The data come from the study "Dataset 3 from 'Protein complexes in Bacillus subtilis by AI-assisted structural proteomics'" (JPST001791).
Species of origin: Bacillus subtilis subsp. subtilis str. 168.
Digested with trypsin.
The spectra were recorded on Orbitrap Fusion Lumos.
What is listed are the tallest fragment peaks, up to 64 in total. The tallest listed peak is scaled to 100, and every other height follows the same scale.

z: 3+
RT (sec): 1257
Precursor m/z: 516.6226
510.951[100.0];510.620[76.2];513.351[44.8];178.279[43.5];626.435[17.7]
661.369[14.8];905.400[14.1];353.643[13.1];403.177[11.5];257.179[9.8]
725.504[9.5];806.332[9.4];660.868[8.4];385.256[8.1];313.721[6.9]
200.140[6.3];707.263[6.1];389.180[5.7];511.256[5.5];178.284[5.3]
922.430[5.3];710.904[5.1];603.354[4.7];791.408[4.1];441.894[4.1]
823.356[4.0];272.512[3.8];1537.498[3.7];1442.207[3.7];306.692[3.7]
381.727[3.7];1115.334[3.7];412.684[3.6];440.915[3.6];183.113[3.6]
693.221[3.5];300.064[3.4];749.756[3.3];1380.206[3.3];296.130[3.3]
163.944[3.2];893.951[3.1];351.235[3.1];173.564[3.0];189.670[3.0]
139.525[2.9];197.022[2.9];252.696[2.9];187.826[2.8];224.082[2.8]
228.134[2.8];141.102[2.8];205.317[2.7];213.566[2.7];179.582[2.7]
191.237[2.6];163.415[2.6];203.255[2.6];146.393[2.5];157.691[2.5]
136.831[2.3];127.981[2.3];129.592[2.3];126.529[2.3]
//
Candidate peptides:
- QVDEHDVVLPLRK [90%]
Mods: none
Elemental formula: C68H114N20O21
Mass error: -0.5 ppm
Bond coverage: 5 of 12
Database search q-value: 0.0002
Source protein: Stage 0 sporulation protein YaaT (yaaT, P37541)
Species: Bacillus subtilis
Measured neutral mass: 1546.846 Da
Residues whose order the peaks leave open: Q1-V2, E4-V7, P10-K13
Labelled peaks:
513.351	y4
257.179	y4 2+
626.435	y5
313.721	y5 2+
725.504	y6
603.354	y10 2+
660.868	y11 2+
440.915	y11 3+
228.134	b2
823.356	b7
922.430	b8
296.130	b5-H2O 2+
707.263	b6-NH3
353.643	b6-H2O 2+
806.332	b7-NH3
403.177	b7-H2O 2+
905.400	b8-NH3
200.140	a2
510.620	p-H2O 3+
510.951	p-NH3 3+